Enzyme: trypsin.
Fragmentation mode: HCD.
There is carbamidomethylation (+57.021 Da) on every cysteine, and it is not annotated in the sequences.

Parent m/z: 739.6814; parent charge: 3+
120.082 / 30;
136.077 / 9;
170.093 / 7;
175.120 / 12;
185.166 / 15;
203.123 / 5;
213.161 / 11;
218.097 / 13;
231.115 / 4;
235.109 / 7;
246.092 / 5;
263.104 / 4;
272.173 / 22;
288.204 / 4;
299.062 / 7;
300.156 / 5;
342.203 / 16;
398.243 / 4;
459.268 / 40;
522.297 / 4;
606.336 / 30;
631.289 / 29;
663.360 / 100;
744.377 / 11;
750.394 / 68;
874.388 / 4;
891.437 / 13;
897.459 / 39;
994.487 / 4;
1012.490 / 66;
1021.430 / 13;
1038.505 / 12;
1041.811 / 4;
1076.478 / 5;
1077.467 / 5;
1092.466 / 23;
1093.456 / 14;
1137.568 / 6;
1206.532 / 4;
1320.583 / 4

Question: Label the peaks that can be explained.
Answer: 175.120 y1 +R, 288.204 y2 +L, 459.268 y4 +GN, 606.336 y5 +F, 663.360 y6 +G, 750.394 y7 +S, 897.459 y8 +F, 1012.490 y9 +D, 246.092 b2 +NM, 874.388 b8, 1021.430 b9 +M[Oxidation], 1092.466 b10 +A, 1320.583 b12 +LD, 994.487 y9-H2O, 218.097 a2, 235.109 int SF, 263.104 int DF, 300.156 int ALD, 120.082 immonium F

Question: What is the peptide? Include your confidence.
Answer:
* NMGLHSSFM[Oxidation]ALDFSGFGNLR - high, 99%

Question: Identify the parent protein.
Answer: Transforming growth factor beta activator LRRC33 (NRROS, Q86YC3), residues 520 to 539.

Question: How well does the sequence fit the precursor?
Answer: The computed m/z is 739.6787; the error is therefore +3.6 ppm.

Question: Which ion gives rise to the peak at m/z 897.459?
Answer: That's y8 at m/z 897.459, in other words the last 8 residues (FSGFGNLR), charge 1+.